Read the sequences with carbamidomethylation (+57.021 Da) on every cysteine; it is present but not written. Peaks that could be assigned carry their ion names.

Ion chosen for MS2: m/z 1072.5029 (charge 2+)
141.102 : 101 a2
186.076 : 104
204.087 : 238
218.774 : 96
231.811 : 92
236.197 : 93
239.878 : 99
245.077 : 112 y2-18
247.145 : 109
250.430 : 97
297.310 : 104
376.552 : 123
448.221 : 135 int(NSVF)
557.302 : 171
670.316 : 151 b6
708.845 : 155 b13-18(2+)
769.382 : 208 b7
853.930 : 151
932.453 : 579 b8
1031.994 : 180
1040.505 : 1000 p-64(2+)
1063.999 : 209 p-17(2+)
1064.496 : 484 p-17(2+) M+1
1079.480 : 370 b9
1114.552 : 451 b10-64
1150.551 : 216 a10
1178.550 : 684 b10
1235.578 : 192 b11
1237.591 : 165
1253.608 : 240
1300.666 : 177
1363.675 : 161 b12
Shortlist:
1. APSEERVYM(+15.99)VGKANSVFED, probability 0.90
Modifications: oxidation on M9 | Molecular formula: C92H142N24O33S | Monoisotopic mass: 2142.9892 Da | Precursor error: +1.0 ppm | Share of listed intensity explained: 70% | Source protein: Renin receptor (Atp6ap2, Q9CYN9) | Position in protein: 129-147 | Organism: Mus musculus | Precursor neutral mass: 2142.991 Da

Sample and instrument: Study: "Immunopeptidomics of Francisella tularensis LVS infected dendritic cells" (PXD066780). Digestion enzyme: none used. Data acquired on Q Exactive.